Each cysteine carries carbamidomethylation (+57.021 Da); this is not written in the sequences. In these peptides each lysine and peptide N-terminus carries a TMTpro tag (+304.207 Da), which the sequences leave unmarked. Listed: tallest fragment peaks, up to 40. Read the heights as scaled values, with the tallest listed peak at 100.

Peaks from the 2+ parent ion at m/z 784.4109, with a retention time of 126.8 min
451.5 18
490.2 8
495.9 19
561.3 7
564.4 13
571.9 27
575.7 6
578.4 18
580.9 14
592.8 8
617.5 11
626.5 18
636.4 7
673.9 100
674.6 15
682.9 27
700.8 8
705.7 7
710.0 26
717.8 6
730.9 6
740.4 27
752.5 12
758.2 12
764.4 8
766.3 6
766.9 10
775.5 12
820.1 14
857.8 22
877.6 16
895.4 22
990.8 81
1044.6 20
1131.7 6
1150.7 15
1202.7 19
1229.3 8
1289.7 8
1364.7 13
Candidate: CLGELICTLNA
Conf.: 99%
PTMs: only the fixed ones
Calculated mass: 1566.8070 Da
Organism: Mus musculus
Stretches of unproven order: C1-E4, I6-C7, T8-L9, N10-A11
Labelled peaks:
451.5 18 n/a
490.2 8 n/a
495.9 19 n/a
561.3 7 y5-NH3+
564.4 13 n/a
571.9 27 n/a
575.7 6 n/a
578.4 18 b2+ or y5+
580.9 14 n/a
592.8 8 n/a
617.5 11 b3-H2O+
626.5 18 n/a
636.4 7 n/a
673.9 100 n/a
674.6 15 n/a
682.9 27 n/a
700.8 8 n/a
705.7 7 n/a
710.0 26 n/a
717.8 6 n/a
730.9 6 n/a
740.4 27 n/a
752.5 12 n/a
758.2 12 n/a
764.4 8 b4+
766.3 6 n/a
766.9 10 n/a
775.5 12 parent-H2O++
820.1 14 n/a
857.8 22 n/a
877.6 16 b5+
895.4 22 n/a
990.8 81 y9+ or b6+
1044.6 20 n/a
1131.7 6 n/a
1150.7 15 b7+
1202.7 19 n/a
1229.3 8 n/a
1289.7 8 n/a
1364.7 13 b9+

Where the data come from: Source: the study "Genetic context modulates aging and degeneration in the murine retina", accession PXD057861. The sample was taken from Mus musculus. Proteins were cut into peptides with trypsin. Spectra from Orbitrap Eclipse, fragmentation method CID. Low-resolution MS/MS; allow 0.5 m/z on fragment masses.